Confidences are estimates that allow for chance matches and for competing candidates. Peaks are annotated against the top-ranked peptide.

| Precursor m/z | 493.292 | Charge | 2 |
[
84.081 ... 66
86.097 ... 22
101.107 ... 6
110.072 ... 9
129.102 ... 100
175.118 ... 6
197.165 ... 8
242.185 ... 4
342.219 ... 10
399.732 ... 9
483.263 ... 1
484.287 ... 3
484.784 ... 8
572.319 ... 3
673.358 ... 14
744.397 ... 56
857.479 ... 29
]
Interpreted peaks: 175.118 y1 | 572.319 y5 | 673.358 y6 | 744.397 y7 | 857.479 y8 | 242.185 b2 | 483.263 y4-18 | 101.107 a1 | 484.287 p-18(2+) | 484.784 p-17(2+) | 84.081 immonium K-17 | 86.097 immonium L/I
Leading candidate: KLATAQTPR (secure, 99%)
Modifications: none; Theoretical neutral mass: 984.5716 Da; Cleavages seen: 5 of 8; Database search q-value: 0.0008; Taxon: Pseudomonas putida; Measured neutral mass: 984.569 Da

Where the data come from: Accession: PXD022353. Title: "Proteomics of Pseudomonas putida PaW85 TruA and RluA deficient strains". Taxon: Pseudomonas putida KT2440. Sample details: strain: PaW85 (KT2440 isogenic); material: whole cells; genotype: wild type; medium: M9 glucose + casamino acids; time: mid-log phase. Cleavage enzyme: trypsin. Mass spectrometer used: LTQ Orbitrap XL.